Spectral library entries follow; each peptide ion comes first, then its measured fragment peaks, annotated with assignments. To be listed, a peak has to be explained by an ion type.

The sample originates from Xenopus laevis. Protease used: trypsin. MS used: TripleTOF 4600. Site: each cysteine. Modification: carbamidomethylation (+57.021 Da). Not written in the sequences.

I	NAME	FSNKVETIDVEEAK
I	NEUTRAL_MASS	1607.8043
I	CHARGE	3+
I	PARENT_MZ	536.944
        mz  rel. int. annotation
================================
   690.331        999         y6
   576.320        377         b5
  1461.782        304        y13
   476.248        300         y4
   806.412        284         b7
   330.163        261     y3-NH3
   705.369        230         b6
   904.449        216         y8
   235.108        208         b2
   458.234        200     y4-H2O
   575.313        177         y5
   788.391        169     b7-H2O
   218.152        146         y2
   558.310        146     b5-H2O
  1373.677        143    b12-H2O
  1132.603        115        y10
  1034.537         92         b9
   803.417         61         y7
Confidence in the match: secure, 99%